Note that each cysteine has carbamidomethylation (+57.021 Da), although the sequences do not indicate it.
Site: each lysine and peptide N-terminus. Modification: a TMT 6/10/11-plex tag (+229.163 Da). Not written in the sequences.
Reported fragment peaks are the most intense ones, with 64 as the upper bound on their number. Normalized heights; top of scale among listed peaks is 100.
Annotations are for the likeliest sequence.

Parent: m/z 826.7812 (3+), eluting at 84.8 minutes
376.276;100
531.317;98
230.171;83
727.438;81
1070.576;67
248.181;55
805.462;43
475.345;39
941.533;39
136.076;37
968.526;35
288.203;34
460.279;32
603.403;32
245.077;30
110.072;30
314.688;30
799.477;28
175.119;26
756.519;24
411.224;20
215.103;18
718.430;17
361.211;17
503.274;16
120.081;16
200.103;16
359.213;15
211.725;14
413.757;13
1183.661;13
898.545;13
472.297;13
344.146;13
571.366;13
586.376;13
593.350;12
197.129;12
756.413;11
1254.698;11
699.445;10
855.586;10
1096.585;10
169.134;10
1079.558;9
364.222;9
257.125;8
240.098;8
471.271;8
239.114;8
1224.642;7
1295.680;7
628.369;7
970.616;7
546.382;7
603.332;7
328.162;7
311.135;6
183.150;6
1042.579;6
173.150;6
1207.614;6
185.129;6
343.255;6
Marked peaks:
m/z 376.276: y1
m/z 475.345: y2
m/z 603.403: y3
m/z 718.430: y4
m/z 805.462: y5
m/z 968.526: y6
m/z 1096.585: y7
m/z 1224.642: y8
m/z 1295.680: y9
m/z 361.211: b1
m/z 460.279: b2
m/z 531.317: b3
m/z 628.369: b4
m/z 727.438: b5
m/z 941.533: b7
m/z 1070.576: b8
m/z 1183.661: b9
m/z 1254.698: b10
m/z 586.376: y3-NH3
m/z 1079.558: y7-NH3
m/z 1207.614: y8-NH3
m/z 699.445: a5
m/z 1042.579: a8
m/z 169.134: internal PV-CO
m/z 185.129: internal IA
m/z 197.129: internal PV
m/z 200.103: internal AQ
m/z 215.103: internal VD
m/z 245.077: internal DE
m/z 257.125: internal QQ
m/z 328.162: internal AQQ
m/z 344.146: internal VDE
m/z 411.224: internal PVVD
m/z 136.076: imm Y
m/z 230.171: tag ion
ID: MVAPVVDEIAQQYSDQVK
Est. probability: 99%
PTMs: only the fixed ones
Explained intensity: 68%
Bonds covered: 16 of 17
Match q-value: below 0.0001
Order not fixed by the main ion series: V6-D7
Probable co-eluting peptide: EIVIDVPLAVK (2+), giving b2 472.297, y3 546.382, b3 571.366, y5 756.519, b5 799.477, y6 855.586, b6 898.545, y7 970.616

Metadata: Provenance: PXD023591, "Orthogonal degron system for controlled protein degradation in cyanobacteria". Material from Synechococcus elongatus PCC 7942 = FACHB-805 was analysed. The study installs and optimizes an orthogonal degron system for inducible, controlled protein degradation in the cyanobacterium Synechococcus elongatus PCC 7942. Proteome-wide effects were assessed by TMT-labelled quantitative proteomics comparing uninduced cultures with cultures induced for 2 h and 4 h, three replicates each, all multiplexed in one run. Sample conditions: strain: PCC 7942; method: TMT labelling, nanoLC-MS/MS Q Exactive HF-X, HCD DDA; mixed conditions: uninduced, 2 h induced, 4 h induced degron system (3 replicates each). Enzyme used for proteolysis: trypsin.